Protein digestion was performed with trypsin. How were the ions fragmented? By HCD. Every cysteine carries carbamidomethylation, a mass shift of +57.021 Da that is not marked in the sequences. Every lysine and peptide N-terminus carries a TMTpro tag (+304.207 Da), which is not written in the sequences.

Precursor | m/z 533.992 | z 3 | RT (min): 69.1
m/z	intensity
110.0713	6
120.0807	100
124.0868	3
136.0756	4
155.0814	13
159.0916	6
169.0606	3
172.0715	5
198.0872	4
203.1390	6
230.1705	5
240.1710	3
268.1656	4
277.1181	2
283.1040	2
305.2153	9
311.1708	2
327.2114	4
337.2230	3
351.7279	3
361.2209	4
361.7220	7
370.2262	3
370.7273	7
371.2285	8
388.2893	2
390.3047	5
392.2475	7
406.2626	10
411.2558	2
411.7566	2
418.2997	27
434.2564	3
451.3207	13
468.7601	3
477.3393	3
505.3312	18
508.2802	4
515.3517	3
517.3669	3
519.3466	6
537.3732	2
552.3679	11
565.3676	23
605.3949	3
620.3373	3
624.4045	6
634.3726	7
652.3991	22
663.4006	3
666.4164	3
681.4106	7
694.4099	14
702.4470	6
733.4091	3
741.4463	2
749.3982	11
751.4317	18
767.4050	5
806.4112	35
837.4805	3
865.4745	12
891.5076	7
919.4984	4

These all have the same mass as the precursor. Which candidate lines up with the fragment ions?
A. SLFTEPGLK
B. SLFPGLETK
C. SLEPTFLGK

B, sequence SLFPGLETK. How many b and y ions match? 4 for A, 6 for B and 4 for C.

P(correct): 0.98
Assignments: 451.3207: y1 +K | 552.3679: y2 +T | 681.4106: y3 +E | 392.2475: b1 +S | 505.3312: b2 +L | 652.3991: b3 +F | 663.4006: y3-H2O | 477.3393: a2 | 624.4045: a3 | 268.1656: internal PGL | 120.0807: Imm-F | 305.2153: cleaved tag